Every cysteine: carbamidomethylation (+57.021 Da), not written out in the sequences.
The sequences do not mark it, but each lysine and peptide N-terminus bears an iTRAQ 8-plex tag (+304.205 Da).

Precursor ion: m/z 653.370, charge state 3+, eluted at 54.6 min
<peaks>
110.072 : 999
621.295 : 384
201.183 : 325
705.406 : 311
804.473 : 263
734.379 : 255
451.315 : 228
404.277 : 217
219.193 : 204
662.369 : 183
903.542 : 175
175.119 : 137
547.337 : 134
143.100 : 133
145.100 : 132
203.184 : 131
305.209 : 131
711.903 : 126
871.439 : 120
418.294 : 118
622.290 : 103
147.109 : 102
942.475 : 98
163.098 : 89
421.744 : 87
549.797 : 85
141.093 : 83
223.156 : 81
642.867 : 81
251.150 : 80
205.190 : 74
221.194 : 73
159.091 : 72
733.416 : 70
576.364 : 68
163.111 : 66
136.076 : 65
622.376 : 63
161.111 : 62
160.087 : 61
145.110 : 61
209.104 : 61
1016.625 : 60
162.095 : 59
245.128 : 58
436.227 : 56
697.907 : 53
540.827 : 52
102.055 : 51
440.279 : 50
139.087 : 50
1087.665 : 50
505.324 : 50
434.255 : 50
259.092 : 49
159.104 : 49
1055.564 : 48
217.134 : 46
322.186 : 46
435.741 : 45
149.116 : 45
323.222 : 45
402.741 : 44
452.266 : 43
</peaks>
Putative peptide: VTAEVVLAHLGGGSTSR (99%)
Modifications: only the fixed ones; Molecular formula: C77[13C]7H144N25[15N]O27; Intensity explained: 51%; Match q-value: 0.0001; Protein match: Dolichyl-diphosphooligosaccharide--protein glycosyltransferase subunit 1 (RPN1, P04843); Position in protein: 49-65; Taxon: Homo sapiens; Precursor neutral mass: 1957.088 Da
Annotated peaks:
102.055 E immonium
110.072 H immonium
175.119 y1
209.104 int(AH)
223.156 int(HL-CO)
245.128 y2-NH3
251.150 int(HL)
305.209 whole tag
322.186 int(LAH)
404.277 b1
436.227 y9 2+
505.324 b2
576.364 b3
621.295 y7
697.907 b11 2+
705.406 b4
734.379 y8
804.473 b5
871.439 y9
903.542 b6
942.475 y10
1016.625 b7
1055.564 y11
1087.665 b8

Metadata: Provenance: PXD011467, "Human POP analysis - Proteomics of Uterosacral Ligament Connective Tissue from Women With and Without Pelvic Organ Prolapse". Organism: Homo sapiens. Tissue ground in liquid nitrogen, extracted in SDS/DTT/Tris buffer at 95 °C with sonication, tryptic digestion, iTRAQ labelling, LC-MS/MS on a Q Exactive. Sample details: material: uterosacral ligament connective tissue. The proteins were cleaved with trypsin. MS/MS acquired on Q Exactive.